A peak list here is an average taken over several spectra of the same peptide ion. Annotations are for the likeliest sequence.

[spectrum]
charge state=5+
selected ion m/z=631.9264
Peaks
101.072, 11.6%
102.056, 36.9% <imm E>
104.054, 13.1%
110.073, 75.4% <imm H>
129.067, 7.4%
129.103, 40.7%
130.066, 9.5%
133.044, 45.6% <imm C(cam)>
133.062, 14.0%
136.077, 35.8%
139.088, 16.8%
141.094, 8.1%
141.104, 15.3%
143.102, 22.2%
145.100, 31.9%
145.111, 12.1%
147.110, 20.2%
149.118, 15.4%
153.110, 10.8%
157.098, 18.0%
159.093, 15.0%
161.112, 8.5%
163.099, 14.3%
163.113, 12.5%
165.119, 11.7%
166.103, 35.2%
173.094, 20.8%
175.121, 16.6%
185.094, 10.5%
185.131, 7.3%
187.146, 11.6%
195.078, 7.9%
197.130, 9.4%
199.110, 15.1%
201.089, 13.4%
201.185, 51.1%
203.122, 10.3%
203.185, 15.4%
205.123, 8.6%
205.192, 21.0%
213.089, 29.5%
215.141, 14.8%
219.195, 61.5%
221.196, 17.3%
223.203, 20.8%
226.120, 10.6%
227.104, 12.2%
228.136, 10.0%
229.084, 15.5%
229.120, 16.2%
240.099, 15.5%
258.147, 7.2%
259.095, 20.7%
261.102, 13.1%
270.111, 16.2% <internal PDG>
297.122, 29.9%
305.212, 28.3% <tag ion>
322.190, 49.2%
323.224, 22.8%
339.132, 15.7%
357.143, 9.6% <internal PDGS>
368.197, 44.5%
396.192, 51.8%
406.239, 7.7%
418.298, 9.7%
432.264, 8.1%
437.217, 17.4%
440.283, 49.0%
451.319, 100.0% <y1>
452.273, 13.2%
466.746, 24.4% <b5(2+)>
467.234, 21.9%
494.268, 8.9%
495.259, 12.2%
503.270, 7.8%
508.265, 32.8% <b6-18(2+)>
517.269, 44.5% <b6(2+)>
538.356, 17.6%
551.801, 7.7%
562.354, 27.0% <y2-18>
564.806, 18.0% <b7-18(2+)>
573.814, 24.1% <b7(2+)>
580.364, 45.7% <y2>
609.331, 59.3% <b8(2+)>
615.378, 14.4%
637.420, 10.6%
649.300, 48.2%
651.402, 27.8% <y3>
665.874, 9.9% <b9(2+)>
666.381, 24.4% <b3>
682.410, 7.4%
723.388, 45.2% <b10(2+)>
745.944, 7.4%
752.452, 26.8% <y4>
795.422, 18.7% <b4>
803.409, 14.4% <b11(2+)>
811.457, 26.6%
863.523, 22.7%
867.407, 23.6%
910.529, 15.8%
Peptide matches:
1. (+304.21)-FVDEHTLALDC(+57.02)PDGSVETLTAEK(+304.21), 99%
Modified residues: an iTRAQ 8-plex tag on the N-terminus, carbamidomethylation on C11 and an iTRAQ 8-plex tag on K23
Bonds covered: 13 of 22
Taxon: Escherichia coli
Order not fixed by the main ion series: F1-D3, P12-L19

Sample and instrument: The sample was prepared from Escherichia coli. Precursors were fragmented using HCD.